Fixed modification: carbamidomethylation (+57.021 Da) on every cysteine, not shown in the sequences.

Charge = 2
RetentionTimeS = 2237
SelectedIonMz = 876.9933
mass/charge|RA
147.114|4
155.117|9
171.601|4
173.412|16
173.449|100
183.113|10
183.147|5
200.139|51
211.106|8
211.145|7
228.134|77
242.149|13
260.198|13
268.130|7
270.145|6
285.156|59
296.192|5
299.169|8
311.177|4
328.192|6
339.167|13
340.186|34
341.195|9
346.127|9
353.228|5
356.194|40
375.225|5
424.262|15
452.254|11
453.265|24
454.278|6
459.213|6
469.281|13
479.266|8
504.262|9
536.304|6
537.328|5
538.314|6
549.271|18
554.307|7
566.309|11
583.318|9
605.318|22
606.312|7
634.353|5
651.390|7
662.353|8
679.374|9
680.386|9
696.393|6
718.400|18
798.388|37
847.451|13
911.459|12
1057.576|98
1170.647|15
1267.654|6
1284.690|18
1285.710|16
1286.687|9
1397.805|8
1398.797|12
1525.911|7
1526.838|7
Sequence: NLGALNLPLEITEDIK (confident)
Precursor error: +2.9 ppm | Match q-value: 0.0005 | Source protein: ATPase, AAA family (spoVK, D5RFJ7) | Position in protein: 106-121 | Order not shown by the fragments: N1-L2, P8-L9
Fragment assignments:
y1 +K	147.114
y2 +I	260.198
y3 +D	375.225
y4 +E	504.262
y5 +T	605.318
y6 +I	718.400
y7 +E	847.451
y9 +PL	1057.576
y10 +L	1170.647
y11 +N	1284.690
y12 +L	1397.805
b2 +NL	228.134
b3 +G	285.156
b4 +A	356.194
b5 +L	469.281
b6 +N	583.318
b7 +L	696.393
y11-NH3	1267.654
y11-NH3 2+	634.353
b2-NH3	211.106
b3-NH3	268.130
b4-NH3	339.167
b5-NH3	452.254
b7-NH3	679.374
a2	200.139
int(LP)	211.145
int(LGA)	242.149
int(ALN)	299.169
int(PLE)	340.186
int(TED)	346.127
int(ITED)	459.213
y12 isotope	1398.797

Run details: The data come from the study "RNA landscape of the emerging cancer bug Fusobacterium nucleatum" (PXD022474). Source organism: Fusobacterium nucleatum subsp. nucleatum ATCC 23726. The sample: strain: ATCC 23726. The protease here was trypsin. The instrument in this experiment was Orbitrap Fusion; ions were fragmented by HCD.